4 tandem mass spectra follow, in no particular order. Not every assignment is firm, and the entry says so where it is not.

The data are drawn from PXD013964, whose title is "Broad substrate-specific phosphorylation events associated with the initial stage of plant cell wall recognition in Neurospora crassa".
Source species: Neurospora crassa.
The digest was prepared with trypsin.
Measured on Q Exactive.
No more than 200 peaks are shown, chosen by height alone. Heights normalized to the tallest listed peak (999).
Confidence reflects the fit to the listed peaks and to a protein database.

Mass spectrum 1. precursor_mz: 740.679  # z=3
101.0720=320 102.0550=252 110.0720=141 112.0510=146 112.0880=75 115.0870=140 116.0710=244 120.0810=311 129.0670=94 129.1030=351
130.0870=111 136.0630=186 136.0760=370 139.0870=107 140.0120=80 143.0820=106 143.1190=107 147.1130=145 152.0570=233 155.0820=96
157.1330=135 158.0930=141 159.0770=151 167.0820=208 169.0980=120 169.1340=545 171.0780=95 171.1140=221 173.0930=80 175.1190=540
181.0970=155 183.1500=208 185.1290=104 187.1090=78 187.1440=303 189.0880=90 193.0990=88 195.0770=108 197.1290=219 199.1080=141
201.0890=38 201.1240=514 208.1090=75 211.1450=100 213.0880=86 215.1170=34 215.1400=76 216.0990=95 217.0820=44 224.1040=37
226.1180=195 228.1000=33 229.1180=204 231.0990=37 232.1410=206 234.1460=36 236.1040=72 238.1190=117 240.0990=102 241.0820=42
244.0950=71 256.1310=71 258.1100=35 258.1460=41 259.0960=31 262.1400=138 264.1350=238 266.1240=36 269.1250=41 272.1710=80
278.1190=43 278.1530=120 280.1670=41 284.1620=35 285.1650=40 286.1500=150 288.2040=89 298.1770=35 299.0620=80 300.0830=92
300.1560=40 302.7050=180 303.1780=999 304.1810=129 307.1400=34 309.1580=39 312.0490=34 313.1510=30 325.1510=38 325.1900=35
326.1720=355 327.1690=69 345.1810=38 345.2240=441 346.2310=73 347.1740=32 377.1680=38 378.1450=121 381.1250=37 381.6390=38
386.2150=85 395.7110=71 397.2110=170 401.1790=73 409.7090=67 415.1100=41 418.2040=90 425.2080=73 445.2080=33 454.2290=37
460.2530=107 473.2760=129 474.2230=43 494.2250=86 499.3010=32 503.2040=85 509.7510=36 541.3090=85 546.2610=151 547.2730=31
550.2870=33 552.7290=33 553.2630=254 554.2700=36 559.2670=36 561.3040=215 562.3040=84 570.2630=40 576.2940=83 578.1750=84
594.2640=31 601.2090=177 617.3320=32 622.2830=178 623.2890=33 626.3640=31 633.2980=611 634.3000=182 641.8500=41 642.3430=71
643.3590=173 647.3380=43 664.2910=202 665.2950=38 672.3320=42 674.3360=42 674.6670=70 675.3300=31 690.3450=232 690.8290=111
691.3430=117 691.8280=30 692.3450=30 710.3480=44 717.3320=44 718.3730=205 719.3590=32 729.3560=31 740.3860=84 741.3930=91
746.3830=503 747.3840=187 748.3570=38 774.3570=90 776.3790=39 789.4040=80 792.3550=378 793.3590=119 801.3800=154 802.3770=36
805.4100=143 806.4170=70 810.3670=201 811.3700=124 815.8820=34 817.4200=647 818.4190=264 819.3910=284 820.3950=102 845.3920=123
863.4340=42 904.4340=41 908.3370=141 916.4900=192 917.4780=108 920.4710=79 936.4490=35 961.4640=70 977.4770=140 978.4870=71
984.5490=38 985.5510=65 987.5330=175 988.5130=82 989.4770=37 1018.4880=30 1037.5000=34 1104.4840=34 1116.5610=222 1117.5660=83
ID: TSS(ph)PPTEQPVEAVAISQDQR [more likely than not]; alternatively TSSPPT(ph)EQPVEAVAISQDQR [less likely]; alternatively TS(ph)SPPTEQPVEAVAISQDQR [less likely]
Too few site-determining ions to place the modification firmly.
Measured neutral mass: 2219.015 Da
Labelled peaks (first sequence): 175.1190 -> y1 +R; 303.1780 -> y2 +Q; 418.2040 -> y3 +D; 546.2610 -> y4 +Q; 633.2980 -> y5 +S; 746.3830 -> y6 +I; 817.4200 -> y7 +A; 916.4900 -> y8 +V; 987.5330 -> y9 +A; 1116.5610 -> y10 +E; 189.0880 -> b2 +TS; 908.3370 -> b8; 1104.4840 -> b10 +PV; 158.0930 -> y1-NH3; 286.1500 -> y2-NH3; 401.1790 -> y3-NH3; 729.3560 -> y6-NH3; 171.0780 -> b2-H2O; 258.1100 -> b3-H3PO4; 553.2630 -> b6-H3PO4; 810.3670 -> b8-H3PO4; 300.1560 -> internal-VEA; 325.1900 -> internal-QPV; 326.1720 -> internal-PVE; 397.2110 -> internal-PVEA; 454.2290 -> internal-EQPV; 101.0720 -> immonium Q; 102.0550 -> immonium E; 112.0880 -> immonium R-NH3; 304.1810 -> y2 iso1; 554.2700 -> b6-H3PO4 iso1; 634.3000 -> y5 iso1; 747.3840 -> y6 iso1; 811.3700 -> b8-H3PO4 iso1; 818.4190 -> y7 iso1; 1117.5660 -> y10 iso1

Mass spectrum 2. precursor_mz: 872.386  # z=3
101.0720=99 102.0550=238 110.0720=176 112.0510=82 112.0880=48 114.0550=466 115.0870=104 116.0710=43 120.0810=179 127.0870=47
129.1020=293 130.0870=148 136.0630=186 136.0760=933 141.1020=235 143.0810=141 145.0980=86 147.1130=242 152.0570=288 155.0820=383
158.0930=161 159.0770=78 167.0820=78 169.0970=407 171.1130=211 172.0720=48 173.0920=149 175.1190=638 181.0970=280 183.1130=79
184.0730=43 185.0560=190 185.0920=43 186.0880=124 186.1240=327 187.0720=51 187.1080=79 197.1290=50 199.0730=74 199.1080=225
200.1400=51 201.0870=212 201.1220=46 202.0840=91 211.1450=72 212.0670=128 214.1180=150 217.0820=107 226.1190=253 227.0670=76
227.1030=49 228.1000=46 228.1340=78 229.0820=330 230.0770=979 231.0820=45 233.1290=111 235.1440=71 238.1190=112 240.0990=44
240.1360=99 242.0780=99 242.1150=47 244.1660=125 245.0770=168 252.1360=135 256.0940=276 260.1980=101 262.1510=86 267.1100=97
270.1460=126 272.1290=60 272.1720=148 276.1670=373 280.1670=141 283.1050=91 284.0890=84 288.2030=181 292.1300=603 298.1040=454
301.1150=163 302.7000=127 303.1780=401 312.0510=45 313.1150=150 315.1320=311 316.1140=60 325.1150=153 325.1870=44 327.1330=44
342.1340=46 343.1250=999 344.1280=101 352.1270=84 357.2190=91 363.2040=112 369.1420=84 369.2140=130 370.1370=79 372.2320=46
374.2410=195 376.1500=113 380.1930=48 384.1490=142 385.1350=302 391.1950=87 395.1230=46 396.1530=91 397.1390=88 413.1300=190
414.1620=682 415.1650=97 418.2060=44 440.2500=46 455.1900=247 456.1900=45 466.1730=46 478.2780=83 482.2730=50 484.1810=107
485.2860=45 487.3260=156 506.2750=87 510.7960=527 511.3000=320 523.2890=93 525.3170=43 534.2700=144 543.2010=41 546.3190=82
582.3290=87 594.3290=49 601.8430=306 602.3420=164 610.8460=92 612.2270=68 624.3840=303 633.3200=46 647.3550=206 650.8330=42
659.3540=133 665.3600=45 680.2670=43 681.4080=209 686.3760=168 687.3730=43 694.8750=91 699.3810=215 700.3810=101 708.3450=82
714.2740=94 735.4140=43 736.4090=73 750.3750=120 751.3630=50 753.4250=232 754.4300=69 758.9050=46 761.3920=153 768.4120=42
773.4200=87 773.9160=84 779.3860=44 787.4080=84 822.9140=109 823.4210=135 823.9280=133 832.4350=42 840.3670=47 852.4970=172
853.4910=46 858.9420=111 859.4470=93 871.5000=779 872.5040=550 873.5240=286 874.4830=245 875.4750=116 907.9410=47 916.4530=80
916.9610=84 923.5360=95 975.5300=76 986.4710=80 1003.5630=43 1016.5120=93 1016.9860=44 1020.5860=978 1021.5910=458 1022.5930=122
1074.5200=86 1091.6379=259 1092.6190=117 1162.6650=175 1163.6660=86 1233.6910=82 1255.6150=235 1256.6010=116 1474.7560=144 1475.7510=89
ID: (ac)-ADNAENGSGNAGS(ph)DAAAPAVEHLNIK [highly likely]
Modified residues: acetylation on the N-terminus and phosphorylation on S13
Molecular formula: C103H164N33O45P
Theoretical neutral mass: 2614.1297 Da
Share of listed intensity explained: 34%
Measured neutral mass: 2614.136 Da
Labelled peaks: 147.1130 -> y1 +K; 260.1980 -> y2 +I; 374.2410 -> y3 +N; 487.3260 -> y4 +L; 244.1660 -> y4++; 624.3840 -> y5 +H; 753.4250 -> y6 +E; 852.4970 -> y7 +V; 923.5360 -> y8 +A; 1020.5860 -> y9 +P; 510.7960 -> y9++; 546.3190 -> y10++ +A; 1162.6650 -> y11 +A; 1233.6910 -> y12 +A; 114.0550 -> b1 +(ac)-A; 229.0820 -> b2 +D; 343.1250 -> b3 +N; 414.1620 -> b4 +A; 543.2010 -> b5 +E; 714.2740 -> b7 +NG; 129.1020 -> y1-H2O; 130.0870 -> y1-NH3; 357.2190 -> y3-NH3; 735.4140 -> y6-H2O; 736.4090 -> y6-NH3; 1003.5630 -> y9-NH3; 1474.7560 -> y15-H3PO4; 858.9420 -> y18-H3PO4++; 325.1150 -> b3-H2O; 396.1530 -> b4-H2O; 397.1390 -> b4-NH3; 201.0870 -> a2; 315.1320 -> a3; 184.0730 -> internal-GSG-H2O; 202.0840 -> internal-GSG; 214.1180 -> internal-AAA; 240.1360 -> internal-AAP; 301.1150 -> internal-DNA; 380.1930 -> internal-EHL; 478.2780 -> internal-HLNI; 534.2700 -> internal-PAVEH; 647.3550 -> internal-PAVEHL; 102.0550 -> immonium E; 110.0720 -> immonium H; 344.1280 -> b3 iso1; 415.1650 -> b4 iso1; 511.3000 -> y9++ iso1; 754.4300 -> y6 iso1; 859.4470 -> y18-H3PO4++ iso1; 1021.5910 -> y9 iso1; 1022.5930 -> y9 iso2; 1163.6660 -> y11 iso1; 1475.7510 -> y15-H3PO4 iso1

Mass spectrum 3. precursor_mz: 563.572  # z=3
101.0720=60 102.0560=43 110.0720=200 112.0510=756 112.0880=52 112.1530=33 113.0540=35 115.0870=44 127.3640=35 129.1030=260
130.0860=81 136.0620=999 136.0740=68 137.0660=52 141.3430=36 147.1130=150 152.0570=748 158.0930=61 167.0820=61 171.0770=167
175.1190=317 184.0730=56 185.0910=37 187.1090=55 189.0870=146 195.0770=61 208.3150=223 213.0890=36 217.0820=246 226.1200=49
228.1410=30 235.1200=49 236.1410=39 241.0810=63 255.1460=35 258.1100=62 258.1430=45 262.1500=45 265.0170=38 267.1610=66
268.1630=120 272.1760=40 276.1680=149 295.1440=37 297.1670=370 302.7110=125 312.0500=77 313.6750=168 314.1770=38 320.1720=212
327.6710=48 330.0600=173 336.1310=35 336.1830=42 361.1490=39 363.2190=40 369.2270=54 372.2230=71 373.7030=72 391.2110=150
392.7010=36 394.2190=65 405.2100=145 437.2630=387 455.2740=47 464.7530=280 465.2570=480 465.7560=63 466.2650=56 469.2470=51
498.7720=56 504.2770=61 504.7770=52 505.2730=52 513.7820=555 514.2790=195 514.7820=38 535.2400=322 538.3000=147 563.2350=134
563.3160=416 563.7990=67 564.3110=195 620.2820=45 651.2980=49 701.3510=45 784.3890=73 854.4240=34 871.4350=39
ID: TDVQEESTS(ph)QVETR [about even]; alternatively TDVQEES(ph)TSQVETR [less likely]; alternatively TDVQEEST(ph)SQVETR [less likely]
Too few site-determining ions to place the modification firmly.
Measured neutral mass: 1687.694 Da
Labelled peaks (first sequence): 175.1190 -> y1 +R; 276.1680 -> y2 +T; 405.2100 -> y3 +E; 504.2770 -> y4 +V; 217.0820 -> b2 +TD; 158.0930 -> y1-NH3; 701.3510 -> y6-H3PO4; 189.0870 -> a2; 101.0720 -> immonium Q; 102.0560 -> immonium E; 112.0880 -> immonium R-NH3

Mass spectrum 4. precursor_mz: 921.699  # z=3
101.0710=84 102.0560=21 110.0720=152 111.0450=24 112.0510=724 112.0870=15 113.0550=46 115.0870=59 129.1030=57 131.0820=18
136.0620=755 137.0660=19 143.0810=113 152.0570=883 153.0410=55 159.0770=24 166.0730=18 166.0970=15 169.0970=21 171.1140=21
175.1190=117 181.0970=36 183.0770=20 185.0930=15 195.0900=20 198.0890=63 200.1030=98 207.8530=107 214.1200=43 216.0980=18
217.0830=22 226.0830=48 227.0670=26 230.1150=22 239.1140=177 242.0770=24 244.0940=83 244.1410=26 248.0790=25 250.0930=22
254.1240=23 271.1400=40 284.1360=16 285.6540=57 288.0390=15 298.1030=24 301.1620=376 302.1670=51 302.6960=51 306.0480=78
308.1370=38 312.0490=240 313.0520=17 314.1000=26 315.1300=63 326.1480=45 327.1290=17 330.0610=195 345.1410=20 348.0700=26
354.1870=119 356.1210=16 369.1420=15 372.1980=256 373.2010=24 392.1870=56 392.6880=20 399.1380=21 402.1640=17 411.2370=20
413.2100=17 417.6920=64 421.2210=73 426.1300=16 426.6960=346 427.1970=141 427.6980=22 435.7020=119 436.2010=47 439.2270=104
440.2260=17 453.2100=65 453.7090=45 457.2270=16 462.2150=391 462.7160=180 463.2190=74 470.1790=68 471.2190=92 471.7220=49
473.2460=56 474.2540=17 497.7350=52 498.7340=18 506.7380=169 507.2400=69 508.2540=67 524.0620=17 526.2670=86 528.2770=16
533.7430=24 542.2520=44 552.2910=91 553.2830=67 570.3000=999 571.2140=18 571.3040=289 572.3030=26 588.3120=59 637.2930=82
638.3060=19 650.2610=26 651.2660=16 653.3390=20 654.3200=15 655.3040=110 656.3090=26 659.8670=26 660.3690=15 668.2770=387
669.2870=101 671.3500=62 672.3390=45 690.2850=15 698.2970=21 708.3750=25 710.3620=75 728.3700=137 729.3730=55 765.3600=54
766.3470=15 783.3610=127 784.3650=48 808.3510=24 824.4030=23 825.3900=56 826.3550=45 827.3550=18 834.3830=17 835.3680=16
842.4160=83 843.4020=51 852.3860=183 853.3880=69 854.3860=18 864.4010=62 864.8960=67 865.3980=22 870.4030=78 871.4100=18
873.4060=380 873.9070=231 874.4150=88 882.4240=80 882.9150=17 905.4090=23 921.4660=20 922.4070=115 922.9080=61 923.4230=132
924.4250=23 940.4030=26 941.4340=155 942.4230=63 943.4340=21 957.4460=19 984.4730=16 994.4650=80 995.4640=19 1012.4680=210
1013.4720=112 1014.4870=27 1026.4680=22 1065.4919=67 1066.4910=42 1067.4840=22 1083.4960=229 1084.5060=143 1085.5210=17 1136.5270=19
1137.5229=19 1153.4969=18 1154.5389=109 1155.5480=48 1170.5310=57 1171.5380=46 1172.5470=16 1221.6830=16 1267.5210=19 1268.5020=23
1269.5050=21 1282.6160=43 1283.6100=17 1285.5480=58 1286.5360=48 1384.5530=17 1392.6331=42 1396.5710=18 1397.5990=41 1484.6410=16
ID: HTSISEQSAAAAQDSGS(ph)DNGTPTAGS(ph)R [about even]; alternatively HTSISEQSAAAAQDS(ph)GSDNGTPTAGS(ph)R [about even]
Too few site-determining ions to place the modification firmly.
Measured neutral mass: 2762.075 Da
Labelled peaks (first sequence): 175.1190 -> y1 +R; 399.1380 -> y3 +GS(ph); 470.1790 -> y4 +A; 571.2140 -> y5 +T; 668.2770 -> y6 +P; 826.3550 -> y8 +GT; 940.4030 -> y9 +N; 239.1140 -> b2 +HT; 326.1480 -> b3 +S; 439.2270 -> b4 +I; 526.2670 -> b5 +S; 655.3040 -> b6 +E; 783.3610 -> b7 +Q; 392.1870 -> b7++; 870.4030 -> b8 +S; 435.7020 -> b8++; 941.4340 -> b9 +A; 471.2190 -> b9++; 1012.4680 -> b10 +A; 506.7380 -> b10++; 1083.4960 -> b11 +A; 542.2520 -> b11++; 1154.5389 -> b12 +A; 1282.6160 -> b13 +Q; 1484.6410 -> b15 +DS; 244.1410 -> y2-H3PO4; 301.1620 -> y3-H3PO4; 372.1980 -> y4-H3PO4; 473.2460 -> y5-H3PO4; 570.3000 -> y6-H3PO4; 650.2610 -> y6-H2O; 285.6540 -> y6-H3PO4++; 671.3500 -> y7-H3PO4; 728.3700 -> y8-H3PO4; 808.3510 -> y8-H2O; 842.4160 -> y9-H3PO4; 957.4460 -> y10-H3PO4; 1268.5020 -> y13-H3PO4; 308.1370 -> b3-H2O; 421.2210 -> b4-H2O; 508.2540 -> b5-H2O; 637.2930 -> b6-H2O; 765.3600 -> b7-H2O; 766.3470 -> b7-NH3; 852.3860 -> b8-H2O; 426.6960 -> b8-H2O++; 923.4230 -> b9-H2O; 462.2150 -> b9-H2O++; 994.4650 -> b10-H2O; 497.7350 -> b10-H2O++; 1065.4919 -> b11-H2O; 533.7430 -> b11-NH3++; 1136.5270 -> b12-H2O; 1137.5229 -> b12-NH3; 411.2370 -> a4; 984.4730 -> a10; 115.0870 -> internal-AA-CO; 131.0820 -> internal-SA-CO; 143.0810 -> internal-AA; 159.0770 -> internal-SA; 198.0890 -> internal-QS-H2O; 200.1030 -> internal-AQ; 214.1200 -> internal-AAA; 216.0980 -> internal-QS; 217.0830 -> internal-SE; 230.1150 -> internal-SAA; 244.0940 -> internal-QD; 271.1400 -> internal-AAQ; 315.1300 -> internal-AQD; 327.1290 -> internal-SEQ-H2O; 345.1410 -> internal-SEQ; 402.1640 -> internal-AQDS; 101.0710 -> immonium Q; 102.0560 -> immonium E; 110.0720 -> immonium H; 112.0870 -> immonium R-NH3; 302.1670 -> y3-H3PO4 iso1; 373.2010 -> y4-H3PO4 iso1; 392.6880 -> b7++ iso1; 427.1970 -> b8-H2O++ iso1; 427.6980 -> b8-H2O++ iso2; 436.2010 -> b8++ iso1; 440.2260 -> b4 iso1; 462.7160 -> b9-H2O++ iso1; 463.2190 -> b9-H2O++ iso2; 471.7220 -> b9++ iso1; 474.2540 -> y5-H3PO4 iso1; 507.2400 -> b10++ iso1; 571.3040 -> y6-H3PO4 iso1; 572.3030 -> y6-H3PO4 iso2; 651.2660 -> y6-H2O iso1; 656.3090 -> b6 iso1; 729.3730 -> y8-H3PO4 iso1; 784.3650 -> b7 iso1; 827.3550 -> y8 iso1; 853.3880 -> b8-H2O iso1; 854.3860 -> b8-H2O iso2; 871.4100 -> b8 iso1; 924.4250 -> b9-H2O iso1; 995.4640 -> b10-H2O iso1; 1013.4720 -> b10 iso1; 1066.4910 -> b11-H2O iso1; 1084.5060 -> b11 iso1; 1155.5480 -> b12 iso1; 1269.5050 -> y13-H3PO4 iso1; 1283.6100 -> b13 iso1